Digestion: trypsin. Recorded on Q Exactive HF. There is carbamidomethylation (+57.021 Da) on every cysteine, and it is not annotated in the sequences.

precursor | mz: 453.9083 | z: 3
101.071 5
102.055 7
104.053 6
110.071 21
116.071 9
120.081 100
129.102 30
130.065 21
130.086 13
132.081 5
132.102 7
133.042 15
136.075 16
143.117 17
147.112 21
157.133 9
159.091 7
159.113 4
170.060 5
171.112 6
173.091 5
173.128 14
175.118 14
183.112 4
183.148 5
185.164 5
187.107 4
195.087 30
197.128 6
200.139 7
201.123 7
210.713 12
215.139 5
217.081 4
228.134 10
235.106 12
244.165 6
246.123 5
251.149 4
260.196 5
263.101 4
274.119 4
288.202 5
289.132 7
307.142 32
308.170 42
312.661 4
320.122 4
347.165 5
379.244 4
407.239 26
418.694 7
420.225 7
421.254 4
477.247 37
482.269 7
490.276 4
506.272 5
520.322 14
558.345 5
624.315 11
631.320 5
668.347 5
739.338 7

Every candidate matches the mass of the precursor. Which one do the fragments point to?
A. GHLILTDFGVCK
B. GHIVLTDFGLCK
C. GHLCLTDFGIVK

The answer is B.

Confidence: confident, 99%
Assignments: immonium H 110.071, immonium F 120.081, y1-H2O 129.102, y1-NH3 130.086, immonium C(cam) 133.042, internal-GL-CO 143.117, y1 147.112, internal-GL 171.112, b2 195.087, internal-LT-H2O 197.128, internal-LT 215.139, internal-TD 217.081, internal-DF-CO 235.106, internal-HI 251.149, internal-DF 263.101, internal-LC 274.119, y2-H2O 289.132, y2 307.142, b3 308.170, y5++ 312.661, internal-DFG 320.122, a4 379.244, b4 407.239, y3 420.225, y4 477.247, b5 520.322, y5 624.315, y6 739.338